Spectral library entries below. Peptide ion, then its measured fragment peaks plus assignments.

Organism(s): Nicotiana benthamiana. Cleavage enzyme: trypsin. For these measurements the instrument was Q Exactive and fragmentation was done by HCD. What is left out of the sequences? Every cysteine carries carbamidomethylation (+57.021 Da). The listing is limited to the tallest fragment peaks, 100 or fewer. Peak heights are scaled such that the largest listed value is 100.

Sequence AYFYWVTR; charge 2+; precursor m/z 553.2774
155.118	5	?
157.133	5	?
159.091	8	W immonium
169.134	4	?
173.128	9	?
175.119	27	y1
179.048	5	?
183.113	7	?
183.149	7	?
185.127	5	?
185.165	5	?
189.087	5	?
190.053	13	?
194.153	7	?
197.128	6	?
199.071	4	?
199.180	12	?
201.123	15	?
207.113	81	a2
209.103	6	?
215.139	7	?
216.097	4	?
221.128	4	?
222.148	9	?
226.118	5	?
229.119	8	?
233.165	19	?
235.107	39	b2
240.134	4	?
243.134	4	?
244.091	5	?
246.127	33	?
246.153	4	?
259.140	6	y2-NH3
261.159	8	?
274.121	12	?
276.165	6	y2
283.143	30	?
285.132	9	?
296.195	4	?
306.117	5	?
311.138	7	?
320.164	5	?
324.130	20	?
325.188	7	?
337.153	4	?
350.149	7	?
368.168	7	?
375.234	16	y3
382.177	7	b3
386.181	10	?
403.232	5	?
412.183	4	?
432.256	6	?
455.203	5	?
457.222	6	?
471.198	10	?
497.216	5	int. FYW
505.256	5	?
508.289	5	?
533.255	6	?
534.322	5	?
544.288	5	y4-NH3
550.295	7	?
561.314	66	y4
572.245	22	?
579.321	11	?
584.280	4	?
594.308	4	?
604.288	5	?
618.343	8	?
646.331	6	?
663.381	9	?
685.332	12	?
686.427	4	?
689.372	6	?
692.407	9	?
701.296	5	?
717.372	8	?
719.316	27	?
724.375	76	y5
754.354	5	?
778.409	25	?
801.450	4	?
803.444	6	?
814.387	6	?
832.396	32	?
845.356	8	?
871.444	100	y6
878.453	6	?
887.458	4	?
891.485	8	?
901.425	6	?
907.523	5	?
916.466	18	?
938.445	6	?
939.427	4	?
974.405	4	?
975.432	4	?
992.431	10	?
ID confidence: 99%

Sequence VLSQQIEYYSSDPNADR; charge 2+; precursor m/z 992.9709
163.200	2	?
169.133	2	?
175.118	12	y1
185.164	14	a2
198.086	3	int. SQ-H2O
201.123	2	int. LS
213.159	17	b2
214.157	3	?
216.097	12	int. SQ
228.135	2	?
233.124	3	?
240.097	3	?
242.149	3	int. QI
257.123	5	int. QQ
290.145	3	y2
299.206	2	?
300.190	4	b3
311.172	3	?
317.216	2	?
326.142	2	?
327.128	5	int. DPN
339.166	3	?
344.156	17	y3-NH3
345.153	2	?
353.179	5	?
361.183	3	y3
370.214	2	?
384.234	2	?
410.238	4	b4-H2O
428.250	5	b4
440.215	4	?
442.920	2	?
443.220	3	?
445.274	6	?
457.240	12	int. LSQQ
482.225	3	?
484.229	2	?
485.229	2	?
528.313	3	a5
538.303	3	?
539.282	5	b5-NH3
542.332	3	?
555.246	4	y5-NH3
556.313	15	b5
569.257	3	int. IEYY
570.321	4	?
572.277	100	y5
586.280	4	?
624.370	3	?
634.358	3	?
651.382	3	b6-H2O
669.391	5	b6
687.303	6	y6
704.330	3	?
751.363	7	?
752.356	4	?
763.407	2	?
774.341	13	y7
798.433	6	b7
834.364	4	y14-H2O²⁺
861.367	43	y8
919.454	3	?
961.512	3	?
983.458	3	?
1024.427	44	y9
1082.521	2	?
1187.493	38	y10
1213.606	3	?
1298.526	5	y11-H2O
1299.536	6	y11-H2O isotope
1316.535	69	y11
1429.621	36	y12
1488.638	3	?
1501.718	7	?
1539.644	4	?
1540.654	7	y13-NH3
1557.673	14	y13
1668.733	3	?
1685.693	3	?
1772.765	6	y15
ID confidence: 99%

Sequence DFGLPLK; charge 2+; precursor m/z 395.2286
156.080	2	?
157.133	1	?
171.112	3	int. GL
172.075	4	?
173.128	1	?
175.086	17	?
175.118	4	?
183.149	16	int. LP-CO
184.079	3	?
185.066	1	?
185.165	12	?
190.085	7	?
197.128	3	?
200.070	1	?
201.122	1	?
211.144	13	int. LP
213.159	1	?
215.080	2	?
215.139	2	?
216.148	1	?
217.097	8	?
218.082	3	?
227.139	2	?
229.154	2	?
235.107	100	a2
242.185	2	y2-H2O
243.077	4	?
244.164	1	?
245.090	2	b2-H2O
248.160	5	?
251.174	1	?
260.196	9	y2
263.102	9	b2
268.165	11	int. GLP
275.163	1	?
285.086	1	?
296.107	4	?
303.157	2	?
303.214	1	?
317.147	2	?
320.123	8	b3
321.169	2	?
330.165	2	?
331.152	2	?
335.243	3	?
337.716	1	y6²⁺
338.189	2	?
339.239	4	y3-H2O
349.162	1	?
353.252	2	?
357.248	72	y3
361.243	2	?
377.155	1	?
377.710	2	?
381.248	1	int. GLPL
398.171	2	?
401.286	3	?
431.216	2	?
446.272	3	?
470.330	4	y4
472.322	4	?
476.271	1	?
495.232	1	?
527.354	51	y5
563.271	1	?
577.318	18	?
619.390	9	?
658.378	1	?
674.419	2	y6
675.374	1	?
676.387	5	?
684.403	1	?
ID confidence: 99%

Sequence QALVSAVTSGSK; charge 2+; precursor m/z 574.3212
155.081	14	?
157.133	6	?
159.091	6	?
169.096	10	?
171.112	10	?
172.107	9	a2
173.091	12	?
173.128	13	?
175.119	34	?
177.101	10	?
182.092	10	b2-H2O
183.076	6	b2-NH3
183.148	7	?
185.091	6	?
185.127	9	?
185.164	12	?
186.124	7	?
187.071	6	?
187.107	10	?
199.181	7	?
200.102	15	b2
200.139	28	?
201.087	15	?
201.123	7	?
204.133	11	?
205.096	9	?
215.138	7	?
216.134	7	y2-H2O
221.128	26	?
226.118	7	?
228.134	29	?
234.144	21	y2
242.149	5	?
243.134	8	?
244.092	8	?
249.123	6	?
260.198	7	?
261.155	11	?
268.166	9	?
285.156	11	?
291.165	34	y3
295.176	9	b3-H2O
296.160	16	b3-NH3
297.155	6	?
305.181	6	?
312.156	6	?
313.187	19	b3
314.170	8	?
325.152	7	?
330.177	6	?
342.177	9	?
348.187	100	?
348.230	5	?
349.208	6	?
361.105	6	?
367.196	6	?
374.213	6	?
376.182	11	?
378.197	7	y4
401.216	7	?
412.182	11	?
420.208	6	?
429.209	12	?
461.271	31	?
471.256	11	?
479.245	12	y5
491.695	10	?
500.211	13	?
500.705	12	?
509.219	11	?
517.750	6	?
522.226	6	?
529.276	5	?
540.277	22	?
557.312	23	?
558.289	70	?
560.284	6	?
565.316	25	parent-H2O²⁺
566.762	11	?
578.310	6	y6
593.269	11	?
600.308	9	?
633.300	6	?
642.238	8	?
649.352	12	y7
664.307	15	?
733.368	7	?
736.381	56	y8
760.418	9	?
763.379	11	?
834.418	6	?
835.453	24	y9
836.445	13	?
867.433	8	?
888.457	11	?
899.412	7	?
936.415	10	?
948.546	19	?
949.523	11	?
1020.497	6	?
ID confidence: 99%